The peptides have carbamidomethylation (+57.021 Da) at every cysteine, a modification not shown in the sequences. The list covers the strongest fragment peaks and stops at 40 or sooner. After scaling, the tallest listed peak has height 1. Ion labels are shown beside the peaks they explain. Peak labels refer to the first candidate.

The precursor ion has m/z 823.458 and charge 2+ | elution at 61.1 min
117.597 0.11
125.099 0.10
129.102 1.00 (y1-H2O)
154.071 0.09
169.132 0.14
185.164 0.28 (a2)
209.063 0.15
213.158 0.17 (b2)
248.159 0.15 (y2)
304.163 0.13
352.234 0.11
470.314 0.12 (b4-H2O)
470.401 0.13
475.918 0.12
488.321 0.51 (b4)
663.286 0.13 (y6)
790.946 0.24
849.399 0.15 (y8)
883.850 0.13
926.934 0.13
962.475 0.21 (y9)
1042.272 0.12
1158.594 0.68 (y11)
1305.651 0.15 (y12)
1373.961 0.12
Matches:
- VLKFPVISVNDADTK: 0.99
Molecular formula: C75H124N18O23 | Calculated mass: 1644.9087 Da | Bond coverage: 7 of 14 | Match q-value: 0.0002 | Protein: Adenosylhomocysteinase (ahcY, A0A0K2G8F8) | Position in protein: 166-180 | Neutral mass: 1644.901 Da

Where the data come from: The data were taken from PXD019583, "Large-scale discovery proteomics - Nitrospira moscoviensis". The sample was prepared from Nitrospira moscoviensis. Sample conditions: run type: fraction series; strain: M-1; genome: NZ_CP011801.1; material: cells; medium: NOB mineral salts medium with nitrite; setting: membrane bioreactor, steady state; extract: soluble protein fraction, high pH reversed-phase fractionated; fraction: high pH fraction 7. Peptides were generated by digestion with trypsin. MS/MS acquired on Q Exactive.